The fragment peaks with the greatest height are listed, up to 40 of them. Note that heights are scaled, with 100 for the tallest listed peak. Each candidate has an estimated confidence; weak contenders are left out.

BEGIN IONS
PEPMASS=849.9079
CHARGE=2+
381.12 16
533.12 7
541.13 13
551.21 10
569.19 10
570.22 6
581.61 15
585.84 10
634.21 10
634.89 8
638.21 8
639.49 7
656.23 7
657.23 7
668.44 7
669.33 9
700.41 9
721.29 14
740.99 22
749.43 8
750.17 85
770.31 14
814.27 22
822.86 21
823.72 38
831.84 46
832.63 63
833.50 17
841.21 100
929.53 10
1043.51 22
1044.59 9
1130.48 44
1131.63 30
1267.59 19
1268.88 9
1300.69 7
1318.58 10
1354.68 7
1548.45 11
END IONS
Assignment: SLGSSHSNSSSSSLTEK[+4.0251] 0.99
Elemental formula: C66H107[2H]4N21O31
Theoretical neutral mass: 1697.8006 Da
Mass error: +0.4 ppm
Share of listed intensity explained: 59%
Cleavages seen: 9 of 16
From protein: Protein FAM76B (FAM76B, Q5HYJ3)
Residues: 148-164
Species: Homo sapiens
Residues the ladder does not order: S1-L2, S12-L14, T15-K17
Peaks accounted for: y3 381.12; b6-H2O 551.21; b6 569.19; y12 2+ 634.21; b7-H2O 638.21; b7 656.23; y6 668.44; y14 2+ 721.29; y15-H2O 2+ 740.99; y15 2+ 750.17; b8 770.31; prec-H2O 2+ 841.21; y9 929.53; y10 1043.51; y10 isotope 1044.59; y11 1130.48; y11 isotope 1131.63; y12 1267.59; b14-H2O 1300.69; b14 1318.58; y13 1354.68

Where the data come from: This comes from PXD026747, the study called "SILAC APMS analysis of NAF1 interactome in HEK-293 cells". Sample origin: Homo sapiens. Affinity purification of GFP-tagged H/ACA RNP proteins (NAF1, NHP2, GAR1) from inducible HEK293 cells with SILAC labelling against control cells without the tagged protein. The aim is to map the interactome and the assembly intermediates of box H/ACA RNPs. Sample details: strain: Flp-In T-REx 293; material: cells; time: 3 h induction. Digestion of the proteins employed trypsin. Mass spectrometer: LTQ Orbitrap Elite. MS2 resolution: low (0.5 m/z tolerance).